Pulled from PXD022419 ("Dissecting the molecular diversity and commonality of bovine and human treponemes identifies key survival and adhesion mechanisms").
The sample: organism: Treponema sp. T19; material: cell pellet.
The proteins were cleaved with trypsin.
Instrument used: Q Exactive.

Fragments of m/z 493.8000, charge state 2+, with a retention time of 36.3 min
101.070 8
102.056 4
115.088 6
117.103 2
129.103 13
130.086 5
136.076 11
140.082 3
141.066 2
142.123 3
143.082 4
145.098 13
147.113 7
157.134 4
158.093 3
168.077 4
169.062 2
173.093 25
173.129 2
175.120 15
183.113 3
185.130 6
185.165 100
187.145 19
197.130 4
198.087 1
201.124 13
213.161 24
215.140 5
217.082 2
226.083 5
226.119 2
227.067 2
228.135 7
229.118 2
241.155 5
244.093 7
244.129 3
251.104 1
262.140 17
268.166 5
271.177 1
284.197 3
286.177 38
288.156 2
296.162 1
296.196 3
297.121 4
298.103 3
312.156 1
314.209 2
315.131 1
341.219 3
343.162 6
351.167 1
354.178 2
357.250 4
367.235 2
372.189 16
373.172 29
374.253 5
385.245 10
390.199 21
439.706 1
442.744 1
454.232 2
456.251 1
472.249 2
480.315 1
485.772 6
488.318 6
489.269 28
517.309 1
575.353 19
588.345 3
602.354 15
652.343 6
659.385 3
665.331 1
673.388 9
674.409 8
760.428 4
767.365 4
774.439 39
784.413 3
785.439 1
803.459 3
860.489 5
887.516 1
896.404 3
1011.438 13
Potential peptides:
1) VITALVQDK | very strong
Modifications: none
Chemical formula: C44H79N11O14
Monoisotopic mass: 985.5808 Da
Error: +4.7 ppm
Matched intensity: 69%
Cleavages seen: 8 of 8
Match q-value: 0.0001
Protein: Electron transfer flavoprotein subunit alpha (HMPREF9195_00090, A0AA87NNY1)
Location: 91-99
Marked peaks: y1 147.11; y2 262.14; y3 390.20; y4 489.27; y5 602.35; y6 673.39; y7 774.44; y8 887.52; b2 213.16; b3 314.21; b4 385.25; y1-H2O 129.10; y1-NH3 130.09; y2-H2O 244.13; y3-H2O 372.19; y3-NH3 373.17; b3-H2O 296.20; b4-H2O 367.24; b5-H2O 480.32; a2 185.17; a4 357.25; int TA-CO 145.10; int AL-CO 157.13; int TA 173.09; int AL 185.13; int IT-CO 187.15; int IT-H2O 197.13; int IT 215.14; int VQ 228.14; int QD 244.09; int ITA-H2O 268.17; int ALV 284.20; int ITA 286.18; int LVQ 341.22; int VQD 343.16; imm. Q 101.07
Probable co-eluting peptide: AALTIDEDYDKAR [z=3] - b2 143.08; y1 175.12; y3 374.25; y5 652.34; y6 767.37; y8 1011.44